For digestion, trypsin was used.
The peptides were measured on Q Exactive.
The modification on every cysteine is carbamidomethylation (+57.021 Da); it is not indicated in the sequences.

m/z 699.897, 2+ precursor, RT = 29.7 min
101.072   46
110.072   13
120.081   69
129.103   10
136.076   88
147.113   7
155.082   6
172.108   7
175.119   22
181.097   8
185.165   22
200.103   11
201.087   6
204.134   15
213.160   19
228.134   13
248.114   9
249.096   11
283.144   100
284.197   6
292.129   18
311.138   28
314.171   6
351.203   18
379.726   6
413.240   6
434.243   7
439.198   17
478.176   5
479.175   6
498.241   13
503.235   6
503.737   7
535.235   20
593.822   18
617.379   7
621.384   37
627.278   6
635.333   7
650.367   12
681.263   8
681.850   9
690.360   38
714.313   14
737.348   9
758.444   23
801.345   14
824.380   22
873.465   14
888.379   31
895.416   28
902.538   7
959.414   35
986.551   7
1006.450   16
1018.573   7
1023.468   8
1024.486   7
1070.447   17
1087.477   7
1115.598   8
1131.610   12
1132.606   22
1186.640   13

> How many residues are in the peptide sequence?
Peptide length = 12 residues.

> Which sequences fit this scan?
VLAELDHPHIVR
Confidence: 0.99

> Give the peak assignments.
175.119 [y1], 621.384 [y5], 758.444 [y6], 379.726 [y6(2+)], 873.465 [y7], 986.551 [y8], 1115.598 [y9], 1186.640 [y10], 593.822 [y10(2+)], 650.367 [y11(2+)], 213.160 [b2], 284.197 [b3], 413.240 [b4], 185.165 [a2], 314.171 [internal-LAE], 110.072 [immonium H]
Probable second peptide in the scan: FYQASSSEM(ox)FGK, 2+, precursor 699.30. Ions: 147.113 [y1], 204.134 [y2], 311.138 [b2], 351.203 [y3], 439.198 [b3], 498.241 [y4], 627.278 [y5], 714.313 [y6], 801.345 [y7], 888.379 [y8], 959.414 [y9], 1087.477 [y10]